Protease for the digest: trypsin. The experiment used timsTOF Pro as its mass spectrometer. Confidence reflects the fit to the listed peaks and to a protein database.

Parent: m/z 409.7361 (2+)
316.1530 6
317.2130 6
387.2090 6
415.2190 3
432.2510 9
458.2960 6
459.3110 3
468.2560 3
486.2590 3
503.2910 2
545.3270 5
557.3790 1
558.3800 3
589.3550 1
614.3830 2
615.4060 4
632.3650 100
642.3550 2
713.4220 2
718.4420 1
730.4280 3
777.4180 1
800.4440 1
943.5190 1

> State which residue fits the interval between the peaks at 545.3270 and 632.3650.
Peak-to-peak difference 87.0380; matches serine (S), residue mass 87.0320.

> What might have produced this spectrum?
SVSIDVAK
Estimated probability: 95%

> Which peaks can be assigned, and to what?
316.15 [int(SID)], 317.21 [y3], 415.22 [y4-NH3], 432.25 [y4], 545.33 [y5], 632.37 [y6], 713.42 [y7-H2O]

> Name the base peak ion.
The signal at m/z 632.3650 corresponds to y6, namely the last 6 residues (SIDVAK), charge 1+.

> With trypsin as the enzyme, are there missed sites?
None present.